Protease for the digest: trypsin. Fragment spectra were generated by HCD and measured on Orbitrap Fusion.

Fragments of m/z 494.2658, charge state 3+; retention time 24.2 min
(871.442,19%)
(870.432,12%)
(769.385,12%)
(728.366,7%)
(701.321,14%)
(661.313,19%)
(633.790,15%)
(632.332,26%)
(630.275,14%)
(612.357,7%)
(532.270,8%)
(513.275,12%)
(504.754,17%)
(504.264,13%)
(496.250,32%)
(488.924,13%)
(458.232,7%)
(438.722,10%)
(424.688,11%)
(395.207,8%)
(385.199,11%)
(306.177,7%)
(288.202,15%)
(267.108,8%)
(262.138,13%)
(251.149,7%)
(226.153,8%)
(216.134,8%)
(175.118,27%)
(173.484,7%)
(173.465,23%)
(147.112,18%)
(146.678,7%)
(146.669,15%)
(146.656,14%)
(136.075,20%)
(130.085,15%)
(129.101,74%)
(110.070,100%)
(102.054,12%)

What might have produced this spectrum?
QRVEQSAAHIVDK
Est. probability: 99%

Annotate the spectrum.
110.070 imm H, 129.101 y_1-H2O, 496.250 b_4-NH3, 147.112 y_1, 130.085 y_1-NH3, 262.138 y_2, 102.054 imm E, 870.432 b_8, 513.275 b_4, 728.366 b_6, 306.177 y_5^2